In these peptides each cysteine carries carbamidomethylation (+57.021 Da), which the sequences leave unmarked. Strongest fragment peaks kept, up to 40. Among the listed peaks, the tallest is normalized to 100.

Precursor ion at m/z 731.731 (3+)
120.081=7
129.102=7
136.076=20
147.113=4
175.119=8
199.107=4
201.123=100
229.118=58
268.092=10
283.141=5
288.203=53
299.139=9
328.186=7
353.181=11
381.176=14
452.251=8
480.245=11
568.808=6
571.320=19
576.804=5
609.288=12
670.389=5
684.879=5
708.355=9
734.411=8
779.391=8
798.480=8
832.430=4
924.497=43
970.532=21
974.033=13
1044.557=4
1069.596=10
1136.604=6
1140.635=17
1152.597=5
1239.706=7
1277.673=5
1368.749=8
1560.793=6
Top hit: DIVP(ox)GDIVEVAVGDKVPADIR, unlikely, 35% or DIVP(ox)GDIVEVAVGDKVPADLR, unlikely, 35%
I/L variants: identical fragment masses.
Peak annotations (best match):
120.081=7 unknown
129.102=7 unknown
136.076=20 unknown
147.113=4 unknown
175.119=8 y1
199.107=4 unknown
201.123=100 a2
229.118=58 b2
268.092=10 unknown
283.141=5 unknown
288.203=53 y2
299.139=9 unknown
328.186=7 b3
353.181=11 unknown
381.176=14 unknown
452.251=8 unknown
480.245=11 b5-H2O
568.808=6 unknown
571.320=19 y5
576.804=5 unknown
609.288=12 unknown
670.389=5 y6
684.879=5 y13++
708.355=9 b7-H2O
734.411=8 y14++
779.391=8 unknown
798.480=8 y7
832.430=4 unknown
924.497=43 y18-H2O++
970.532=21 y9
974.033=13 y19-H2O++
1044.557=4 unknown
1069.596=10 y10
1136.604=6 unknown
1140.635=17 y11
1152.597=5 unknown
1239.706=7 y12
1277.673=5 unknown
1368.749=8 y13
1560.793=6 unknown

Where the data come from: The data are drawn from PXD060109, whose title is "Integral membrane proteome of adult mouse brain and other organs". Sample source (organism): Mus musculus. Experimental condition: genotype: wild type; material: skeletal muscle; extract: integral membrane fraction (carbonate-extracted); time: adult. Digestion was done with trypsin.